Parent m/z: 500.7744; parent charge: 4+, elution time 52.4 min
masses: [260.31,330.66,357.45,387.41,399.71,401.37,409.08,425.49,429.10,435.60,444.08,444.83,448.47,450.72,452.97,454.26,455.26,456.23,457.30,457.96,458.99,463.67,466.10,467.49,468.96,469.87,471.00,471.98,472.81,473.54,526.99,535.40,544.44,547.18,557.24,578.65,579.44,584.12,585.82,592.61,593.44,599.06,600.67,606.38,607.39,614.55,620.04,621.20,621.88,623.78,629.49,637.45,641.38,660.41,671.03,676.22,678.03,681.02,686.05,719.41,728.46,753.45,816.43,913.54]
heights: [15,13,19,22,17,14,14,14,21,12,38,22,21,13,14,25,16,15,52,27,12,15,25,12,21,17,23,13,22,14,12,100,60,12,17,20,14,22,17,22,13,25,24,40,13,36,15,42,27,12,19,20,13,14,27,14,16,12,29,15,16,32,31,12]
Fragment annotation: b7++ at 387.41, b8++ at 444.08, y8++ at 457.30, b10-H2O++ at 535.40, b10++ at 544.44, b5+ at 547.18, y10++ at 557.24, y5+ at 606.38, y5+ iso1 at 607.39, y11++ at 614.55, b12++ at 641.38, b6+ at 660.41, y12++ at 671.03, y6+ at 719.41, y7+ at 816.43, y8+ at 913.54
Match: SNHAHILNISPPLSM(+15.99)KPK 0.98
Modified residues: oxidation on M15
Molecular formula: C88H146N26O25S
Precursor error: +0.6 ppm
Bonds covered: 8 of 17
Neutral mass: 1999.068 Da
Order not fixed by the main ion series: S1-H5, I9-S10, S14-K18

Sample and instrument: The biological material was derived from Drosophila melanogaster. The sample: material: whole larvae; genotype: act-Gal4, Gal80ts > UAS-Ihog-RFP; treatment: RFP-Trap pull-down of Ihog-RFP; time: 18 h transgene expression; extract: RFP-Trap immunoprecipitate. The proteins underwent trypsin digestion. Spectra were acquired by CID fragmentation; the instrument was LTQ Orbitrap Velos. Fragment m/z values are accurate only to about 0.5.